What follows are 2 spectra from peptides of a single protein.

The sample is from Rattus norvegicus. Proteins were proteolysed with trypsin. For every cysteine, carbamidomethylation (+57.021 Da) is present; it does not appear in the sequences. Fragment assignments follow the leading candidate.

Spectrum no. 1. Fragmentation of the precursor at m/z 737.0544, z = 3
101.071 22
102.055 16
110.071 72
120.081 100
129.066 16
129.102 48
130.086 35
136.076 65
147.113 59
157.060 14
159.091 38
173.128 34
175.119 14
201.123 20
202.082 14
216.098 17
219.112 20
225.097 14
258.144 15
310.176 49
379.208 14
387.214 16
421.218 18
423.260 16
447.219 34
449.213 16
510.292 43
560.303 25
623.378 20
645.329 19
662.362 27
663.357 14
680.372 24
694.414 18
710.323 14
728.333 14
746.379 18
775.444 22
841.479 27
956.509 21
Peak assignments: {"147.113": "y1 +K", "310.176": "y2 +Y", "423.260": "y3 +L", "510.292": "y4 +S", "623.378": "y5 +L", "694.414": "y6 +A", "841.479": "y7 +F", "956.509": "y8 +D", "379.208": "b3 +QLH", "680.372": "b6 +SLT", "129.102": "y1-H2O", "130.086": "y1-NH3", "449.213": "b4-NH3", "662.362": "b6-H2O", "775.444": "b7-H2O", "101.071": "a1", "173.128": "int SL-CO", "201.123": "int SL", "202.082": "int SN", "216.098": "int NT", "219.112": "int FA", "225.097": "int HS", "110.071": "Imm-H", "120.081": "Imm-F", "136.076": "Imm-Y"}
Potential peptides: {"QLHSLTLASSNTDFALSLYK": "99%"}

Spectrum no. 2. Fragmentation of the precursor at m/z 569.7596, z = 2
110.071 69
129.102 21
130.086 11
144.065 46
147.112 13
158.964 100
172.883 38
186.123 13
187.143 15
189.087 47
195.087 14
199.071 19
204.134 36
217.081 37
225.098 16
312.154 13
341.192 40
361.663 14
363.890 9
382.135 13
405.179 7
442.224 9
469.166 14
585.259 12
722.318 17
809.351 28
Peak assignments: {"147.112": "y1 +K", "204.134": "y2 +G", "341.192": "y3 +H", "585.259": "y5 +ED", "722.318": "y6 +H", "361.663": "y6²⁺", "809.351": "y7 +S", "405.179": "y7²⁺", "217.081": "b2 +DT", "129.102": "y1-H2O", "130.086": "y1-NH3", "186.123": "y2-H2O", "199.071": "b2-H2O", "312.154": "b3-H2O", "189.087": "a2", "195.087": "int HG", "225.098": "int SH", "382.135": "int HED", "469.166": "int SHED", "110.071": "Imm-H"}
Potential peptides: {"DTLSHEDHGK": "99%"}

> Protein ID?
Serine protease inhibitor A3L (Serpina3l, P05544).

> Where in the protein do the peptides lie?
DTLSHEDHGK (27-36), QLHSLTLASSNTDFALSLYK (39-58).

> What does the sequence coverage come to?
7% (30 of 413 residues).